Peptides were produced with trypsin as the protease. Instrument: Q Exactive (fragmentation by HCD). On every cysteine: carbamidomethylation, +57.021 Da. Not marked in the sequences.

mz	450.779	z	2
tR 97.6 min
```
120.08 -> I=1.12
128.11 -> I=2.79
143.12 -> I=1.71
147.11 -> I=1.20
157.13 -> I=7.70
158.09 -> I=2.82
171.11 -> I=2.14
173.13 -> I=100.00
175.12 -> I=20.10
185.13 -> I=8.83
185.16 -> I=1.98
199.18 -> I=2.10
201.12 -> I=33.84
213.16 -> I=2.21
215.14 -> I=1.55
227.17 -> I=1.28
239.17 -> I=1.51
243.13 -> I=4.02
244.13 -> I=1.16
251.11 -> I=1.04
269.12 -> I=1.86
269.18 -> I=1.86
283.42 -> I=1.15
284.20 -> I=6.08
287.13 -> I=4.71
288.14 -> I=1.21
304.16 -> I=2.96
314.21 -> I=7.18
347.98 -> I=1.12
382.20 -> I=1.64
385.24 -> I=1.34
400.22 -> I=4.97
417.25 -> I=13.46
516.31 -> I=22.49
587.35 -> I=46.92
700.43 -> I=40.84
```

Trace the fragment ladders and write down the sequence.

The neutral mass of the precursor (m/z 450.779, 2+) is 899.543 Da.

Start at 19.018 (water plus a proton) and follow the y series from the C-terminus:
y1 175.12: +156.10 = R
y2 304.16: +129.04 = E
y3 417.25: +113.09 = L/I
y4 516.31: +99.06 = V
y5 587.35: +71.04 = A
y6 700.43: +113.08 = L/I
Intact peptide (MH+) less the final y ion: 200.12 = tentatively L/I + S, or T + V, order unknown

Starting from a proton (1.007), the b series reads from the N-terminus:
b2 201.12: +200.11 = tentatively L/I + S, or T + V, order unknown
b3 314.21: +113.09 = L/I
b4 385.24: +71.03 = A

Together the steps give {200.11}LAVLER, with each open stretch written as its mass. Leu and Ile weigh the same, so both are written L.

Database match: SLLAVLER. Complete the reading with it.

200.11 Da is SL, whose residues add up to 200.116.
Peptide mass: 899.544 Da (calculated).

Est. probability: 0.99
Peak labels:
int AV-CO 143.12
int LA-CO 157.13
y1-NH3 158.09
int AV 171.11
a2 173.13
y1 175.12
int LA 185.13
int VL-CO 185.16
int LL-CO 199.18
b2 201.12
int VL 213.16
int LE-CO 215.14
int LL 227.17
int LE 243.13
int LAV 284.20
y2-NH3 287.13
y2 304.16
b3 314.21
b4 385.24
y3-NH3 400.22
y3 417.25
y4 516.31
y5 587.35
y6 700.43